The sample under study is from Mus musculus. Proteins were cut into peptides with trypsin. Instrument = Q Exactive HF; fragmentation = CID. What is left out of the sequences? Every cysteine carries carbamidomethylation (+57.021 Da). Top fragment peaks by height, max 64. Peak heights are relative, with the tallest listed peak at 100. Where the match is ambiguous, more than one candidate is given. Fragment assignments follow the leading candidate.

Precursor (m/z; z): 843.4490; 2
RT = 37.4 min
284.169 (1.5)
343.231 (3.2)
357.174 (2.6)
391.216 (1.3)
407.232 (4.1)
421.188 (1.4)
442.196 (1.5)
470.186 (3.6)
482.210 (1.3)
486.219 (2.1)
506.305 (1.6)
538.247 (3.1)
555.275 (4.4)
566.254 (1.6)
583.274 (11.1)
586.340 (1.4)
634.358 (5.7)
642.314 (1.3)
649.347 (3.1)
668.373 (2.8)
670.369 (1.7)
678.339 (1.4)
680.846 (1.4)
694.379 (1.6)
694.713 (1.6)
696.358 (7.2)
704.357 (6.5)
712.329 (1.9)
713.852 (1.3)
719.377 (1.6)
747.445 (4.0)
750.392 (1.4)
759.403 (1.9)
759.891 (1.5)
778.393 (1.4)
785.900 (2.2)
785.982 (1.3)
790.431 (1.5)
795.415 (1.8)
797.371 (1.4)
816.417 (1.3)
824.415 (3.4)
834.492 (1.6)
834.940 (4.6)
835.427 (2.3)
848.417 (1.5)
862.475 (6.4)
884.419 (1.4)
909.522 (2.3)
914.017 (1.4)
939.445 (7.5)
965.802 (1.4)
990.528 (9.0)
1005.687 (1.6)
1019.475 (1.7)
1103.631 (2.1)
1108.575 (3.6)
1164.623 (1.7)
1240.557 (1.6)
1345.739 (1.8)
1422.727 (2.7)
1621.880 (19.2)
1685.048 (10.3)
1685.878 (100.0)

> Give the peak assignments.
407.23: y(3)
506.31: y(4)
634.36: y(5)
747.45: y(6)
862.48: y(7)
990.53: y(8)
1103.63: y(9)
1345.74: y(11)
759.40: y(13)(2+)
470.19: b(5)
583.27: b(6)
696.36: b(7)
824.42: b(8)
939.45: b(9)
750.39: y(13)-H2O(2+)
785.90: y(14)-H2O(2+)
678.34: b(7)-H2O
442.20: a(5)
555.28: a(6)
834.94: precursor-NH3(2+)
1685.88: precursor

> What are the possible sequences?
PAGDELLQDIQVM[Oxidation]LK (confidence 99%)